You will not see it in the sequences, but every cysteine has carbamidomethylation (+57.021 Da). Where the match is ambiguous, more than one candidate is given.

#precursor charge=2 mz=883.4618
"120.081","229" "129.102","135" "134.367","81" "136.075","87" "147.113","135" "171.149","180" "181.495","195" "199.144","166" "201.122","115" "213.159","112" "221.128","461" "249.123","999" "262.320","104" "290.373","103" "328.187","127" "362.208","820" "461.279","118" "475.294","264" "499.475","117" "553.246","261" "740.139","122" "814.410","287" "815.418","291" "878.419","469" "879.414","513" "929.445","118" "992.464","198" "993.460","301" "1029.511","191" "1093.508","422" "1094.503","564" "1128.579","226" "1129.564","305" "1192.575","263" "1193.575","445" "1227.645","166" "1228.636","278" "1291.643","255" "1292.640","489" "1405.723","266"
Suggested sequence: TFIIVVTNPLDCM(+15.99)VK
Confidence: 99%
Modifications: oxidation on M13; Elemental formula: C79H132N18O23S2; Calculated monoisotopic mass: 1764.9154 Da; Mass error: -3.6 ppm; Explained intensity: 70%; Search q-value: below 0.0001; Protein: L-lactate dehydrogenase (LDH1, A0A125YWC9); Location: 126-140; Taxon: Toxoplasma gondii; Residues the ladder does not order: T1-F2, P9-D11, C12-V14
Fragment annotation: imm F = 120.081 | y1-H2O = 129.102 | y1 = 147.113 | internal-VV-CO = 171.149 | internal-VV = 199.144 | internal-VT = 201.122 | internal-IV = 213.159 | a2 = 221.128 | b2 = 249.123 | b3 = 362.208 | b4 = 475.294 | y4 = 553.246 | y7-CH4SO = 814.410 | y7-CH4SO isotope = 815.418 | y7 = 878.419 | y7 isotope = 879.414 | y8 = 992.464 | y9-CH4SO = 1029.511 | y9 = 1093.508 | y9 isotope = 1094.503 | y10-CH4SO = 1128.579 | y10 = 1192.575 | y11-CH4SO = 1227.645 | y11 = 1291.643

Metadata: The sample is from Toxoplasma gondii ME49. Conditions of this sample: strain: ME49; extract: in-gel tryptic digest. Peptides were generated by digestion with trypsin. The data come from Orbitrap Eclipse.